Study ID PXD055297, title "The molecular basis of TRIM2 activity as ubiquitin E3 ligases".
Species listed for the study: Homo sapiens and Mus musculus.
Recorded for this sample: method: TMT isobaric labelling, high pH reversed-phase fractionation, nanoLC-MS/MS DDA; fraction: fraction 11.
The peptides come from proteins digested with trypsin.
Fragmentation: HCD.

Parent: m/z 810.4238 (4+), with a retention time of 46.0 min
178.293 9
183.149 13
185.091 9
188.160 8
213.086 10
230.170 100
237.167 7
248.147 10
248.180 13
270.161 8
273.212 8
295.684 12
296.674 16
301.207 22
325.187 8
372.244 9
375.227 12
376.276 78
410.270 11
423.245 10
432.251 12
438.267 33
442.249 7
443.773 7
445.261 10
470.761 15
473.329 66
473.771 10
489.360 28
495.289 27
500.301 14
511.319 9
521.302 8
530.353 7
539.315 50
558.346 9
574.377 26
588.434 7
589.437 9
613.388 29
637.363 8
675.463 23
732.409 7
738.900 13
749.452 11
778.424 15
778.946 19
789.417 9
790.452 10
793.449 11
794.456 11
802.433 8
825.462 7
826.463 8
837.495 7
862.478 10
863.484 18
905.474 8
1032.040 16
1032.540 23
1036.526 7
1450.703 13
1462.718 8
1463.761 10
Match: (+229.16)-AHTPLNTPDPSAK(+229.16)PSTEMDTDTPK(+229.16) (confident)
Formula: C131[13C]12H231N32[15N]3O47S
Monoisotopic mass: 3237.6796 Da
Precursor mass error: -4.2 ppm
Protein match: Histone-lysine N-methyltransferase SETD2 (Setd2, E9Q5F9)
Taxon: Mus musculus
Labelled peaks:
376.276 y1 +K(+229.16)
473.329 y2 +P
237.167 y2++
574.377 y3 +T
790.452 y5 +TD
905.474 y6 +D
1036.526 y7 +M
1450.703 y11
1032.040 y15++
301.207 b1 +(+229.16)-A
438.267 b2 +H
539.315 b3 +T
270.161 b3++
749.452 b5 +PL
375.227 b5++
432.251 b6++ +N
521.302 b3-H2O
423.245 b6-H2O++
473.771 b7-H2O++
273.212 a1
410.270 a2
511.319 a3
185.091 PS internal
213.086 PD internal
325.187 PLN internal
613.388 PSAK(+229.16) internal
825.462 PDPSAK(+229.16) internal
230.170 whole tag
1032.540 y15++ 13C